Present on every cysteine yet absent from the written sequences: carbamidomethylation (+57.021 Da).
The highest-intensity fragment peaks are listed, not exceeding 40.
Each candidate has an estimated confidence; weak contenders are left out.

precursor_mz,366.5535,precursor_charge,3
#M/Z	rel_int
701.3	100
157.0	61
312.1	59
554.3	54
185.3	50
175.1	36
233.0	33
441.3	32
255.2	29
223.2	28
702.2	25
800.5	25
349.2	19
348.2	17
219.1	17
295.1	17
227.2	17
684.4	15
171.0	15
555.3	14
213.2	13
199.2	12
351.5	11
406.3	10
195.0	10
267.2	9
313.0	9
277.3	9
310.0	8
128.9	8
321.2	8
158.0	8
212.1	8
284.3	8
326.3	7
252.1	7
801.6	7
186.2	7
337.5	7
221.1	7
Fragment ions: 175.1 (y1), 312.1 (y2), 441.3 (y3), 221.1 (y3 2+), 554.3 (y4), 701.3 (y5), 351.5 (y5 2+), 800.5 (y6), 185.3 (b2), 199.2 (b4 2+), 295.1 (y2-NH3), 684.4 (y5-NH3), 157.0 (a2 or y1-H2O), 555.3 (y4 M+1), 702.2 (y5 M+1), 801.6 (y6 M+1)
Suggested sequence: ALLVFIEHR - 0.85; or LVALFLEHR - 0.10
Chemical formula: C52H84N14O12
Calculated mass: 1096.6393 Da
Order not fixed by the main ion series: A1-L2

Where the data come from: The sample was prepared from Arabidopsis thaliana. The sample: treatment: CLE45 peptide; material: roots; dose: 20 nM; time: 3 h treatment; extract: anti-GFP immunoprecipitate, gel lane 15-250 kDa. Cleavage enzyme: trypsin. The instrument used was Orbitrap Fusion. Fragments were measured at unit resolution, so match them within 0.5 m/z.